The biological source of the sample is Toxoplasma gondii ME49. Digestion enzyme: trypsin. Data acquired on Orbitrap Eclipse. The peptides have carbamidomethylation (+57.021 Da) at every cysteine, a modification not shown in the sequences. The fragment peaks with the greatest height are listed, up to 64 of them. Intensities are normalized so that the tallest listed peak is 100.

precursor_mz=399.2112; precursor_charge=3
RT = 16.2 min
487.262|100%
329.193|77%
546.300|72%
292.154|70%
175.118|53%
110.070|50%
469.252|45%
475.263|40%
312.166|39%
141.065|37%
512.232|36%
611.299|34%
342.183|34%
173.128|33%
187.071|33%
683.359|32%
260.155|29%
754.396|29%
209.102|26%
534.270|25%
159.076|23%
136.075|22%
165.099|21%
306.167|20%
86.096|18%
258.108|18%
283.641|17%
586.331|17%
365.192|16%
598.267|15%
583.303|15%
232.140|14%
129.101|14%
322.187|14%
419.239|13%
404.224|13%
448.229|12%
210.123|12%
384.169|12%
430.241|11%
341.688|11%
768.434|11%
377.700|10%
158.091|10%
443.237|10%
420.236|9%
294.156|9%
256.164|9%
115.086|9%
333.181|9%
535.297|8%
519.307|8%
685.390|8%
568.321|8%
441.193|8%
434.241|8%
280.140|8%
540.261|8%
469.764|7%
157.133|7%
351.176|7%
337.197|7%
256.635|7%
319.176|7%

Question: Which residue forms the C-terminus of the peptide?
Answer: Arginine [R].

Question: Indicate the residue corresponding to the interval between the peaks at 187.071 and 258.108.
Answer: Gap of 71.037 observed, consistent with residue mass 71.037 for alanine (A).

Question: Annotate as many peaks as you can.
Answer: 86.096 (imm(L/I)), 110.070 (imm(H)), 158.091 (y1-NH3), 159.076 (a2), 175.118 (y1), 187.071 (b2), 256.164 (internal AAL), 258.108 (b3), 280.140 (internal AHA), 322.187 (internal LAH), 333.181 (y7-H2O²⁺), 342.183 (y7²⁺), 351.176 (internal AHAA), 377.700 (y8²⁺), 404.224 (y4), 434.241 (y9²⁺), 469.764 (y10²⁺), 475.263 (y5), 546.300 (y6), 683.359 (y7), 754.396 (y8)

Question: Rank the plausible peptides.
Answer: ADAALAHAAAASR
Confidence: confident, 99%
Next best: nothing close
Another precursor seems to contribute: AGVHM[+15.9949]VVGTPGR (3+), giving 232.140 (y2), 329.193 (y3), 365.192 (b4), 430.241 (y4), 487.262 (y5), 512.232 (b5), 586.331 (y6), 611.299 (b6)